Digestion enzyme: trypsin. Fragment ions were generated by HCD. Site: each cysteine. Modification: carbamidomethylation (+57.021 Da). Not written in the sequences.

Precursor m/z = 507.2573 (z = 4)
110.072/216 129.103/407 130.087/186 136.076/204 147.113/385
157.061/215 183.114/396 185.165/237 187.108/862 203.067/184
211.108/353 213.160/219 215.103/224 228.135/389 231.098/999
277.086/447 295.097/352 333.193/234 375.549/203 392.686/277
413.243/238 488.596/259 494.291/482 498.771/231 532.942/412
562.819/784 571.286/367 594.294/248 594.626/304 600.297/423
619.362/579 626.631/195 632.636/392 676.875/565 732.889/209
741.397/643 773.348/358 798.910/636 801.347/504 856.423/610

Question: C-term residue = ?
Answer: Residue: lysine (K).

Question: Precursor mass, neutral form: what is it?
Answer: With 1.00728 as the proton mass, (m/z − 1.00728) × 4 = 2025.000 Da.

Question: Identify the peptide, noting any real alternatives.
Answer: LNSN(deam)DEDIHTANERRLK (confidence 0.98)

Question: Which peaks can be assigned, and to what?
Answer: Imm-H (110.072); y1-H2O (129.103); y1-NH3 (130.087); y1 (147.113); internal SN(deam) (203.067); b2-NH3 (211.108); b2 (228.135); y9 3+ (375.549); y10 3+ (413.243); y8 2+ (494.291); y13 3+ (532.942); y9 2+ (562.819); y14 3+ (571.286); y15 3+ (600.297); y10 2+ (619.362); y11 2+ (676.875); y12-NH3 2+ (732.889); y12 2+ (741.397); y13 2+ (798.910); y14 2+ (856.423)

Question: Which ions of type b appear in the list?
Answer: b2.